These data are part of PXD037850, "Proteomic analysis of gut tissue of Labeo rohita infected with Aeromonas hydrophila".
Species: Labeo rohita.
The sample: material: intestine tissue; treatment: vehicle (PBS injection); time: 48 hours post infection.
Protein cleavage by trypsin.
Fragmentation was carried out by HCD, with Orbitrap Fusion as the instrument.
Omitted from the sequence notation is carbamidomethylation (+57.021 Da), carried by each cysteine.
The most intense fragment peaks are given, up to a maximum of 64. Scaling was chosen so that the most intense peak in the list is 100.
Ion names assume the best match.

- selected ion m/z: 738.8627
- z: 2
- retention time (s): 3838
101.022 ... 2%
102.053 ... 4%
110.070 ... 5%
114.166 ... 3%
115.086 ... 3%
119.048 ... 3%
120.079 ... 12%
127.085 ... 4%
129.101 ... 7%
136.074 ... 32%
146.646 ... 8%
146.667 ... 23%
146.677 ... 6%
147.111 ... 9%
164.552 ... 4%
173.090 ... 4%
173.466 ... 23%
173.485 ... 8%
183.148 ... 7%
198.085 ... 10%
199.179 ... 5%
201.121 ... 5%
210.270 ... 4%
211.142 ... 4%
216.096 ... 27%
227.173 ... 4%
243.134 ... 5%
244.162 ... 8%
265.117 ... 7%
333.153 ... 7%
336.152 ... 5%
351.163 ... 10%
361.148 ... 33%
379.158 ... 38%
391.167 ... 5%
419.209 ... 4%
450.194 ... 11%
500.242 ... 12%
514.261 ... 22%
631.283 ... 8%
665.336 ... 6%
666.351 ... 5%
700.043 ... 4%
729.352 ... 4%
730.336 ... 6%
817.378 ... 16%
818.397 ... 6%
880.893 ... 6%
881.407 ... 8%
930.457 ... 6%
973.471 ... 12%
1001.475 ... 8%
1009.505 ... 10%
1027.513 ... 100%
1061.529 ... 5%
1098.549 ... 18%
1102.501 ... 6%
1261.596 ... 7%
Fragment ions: 102.053 = imm E; 110.070 = imm H; 129.101 = y(1)-H2O; 136.074 = imm Y; 147.111 = y(1); 183.148 = int(PL-CO); 198.085 = b(2)-H2O; 201.121 = int(LS); 211.142 = int(PL); 216.096 = b(2); 265.117 = int(TY); 336.152 = int(TYA); 351.163 = a(3); 361.148 = b(3)-H2O; 379.158 = b(3); 450.194 = b(4); 500.242 = y(4); 514.261 = y(9)(2+); 631.283 = y(5); 665.336 = int(PLSVMH); 729.352 = b(7)-H2O; 730.336 = p-NH3(2+); 817.378 = y(7); 930.457 = y(8); 1009.505 = y(9)-H2O; 1027.513 = y(9); 1098.549 = y(10)
Ranked matches: {"[Carbamyl]-ATYAPLSVMHSEK": "85%", "other": "15%"}
PTMs: carbamylation on the N-terminus
Molecular formula: C64H101N17O21S
Error: +2.0 ppm
Share of listed intensity explained: 67%
Backbone bonds with an ion: 8 of 12
Source protein: Hemoglobin subunit beta-like protein (ROHU_017594, A0A498MT06)
Protein positions: 84-96
Species: Labeo rohita